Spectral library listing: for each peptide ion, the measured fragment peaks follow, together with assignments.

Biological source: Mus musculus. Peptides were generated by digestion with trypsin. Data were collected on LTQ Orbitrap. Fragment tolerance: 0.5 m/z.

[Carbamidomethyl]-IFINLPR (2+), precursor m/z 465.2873
143.04 7
177.26 3
245.27 3
271.75 4
272.41 8 y2+
290.30 38 a2+
293.81 3
315.72 3
318.26 25 b2+
337.88 3
359.54 3
376.55 2
385.42 6 y3+
386.36 3
391.42 6
419.33 3
420.59 3
428.46 7
429.33 11
431.24 9 b3+
435.02 4
442.63 3
443.34 8
446.38 20
447.26 34
448.29 44
456.22 10 p-H2O++
456.90 31
499.46 37 y4+
500.46 3 y4+ iso1
545.37 4 b4+
546.54 4
552.47 22
595.61 4
612.43 100 y5+
613.60 12 y5+ iso1
648.54 2
658.54 6 b5+
759.53 21 y6+
760.64 3 y6+ iso1
P(correct): 0.85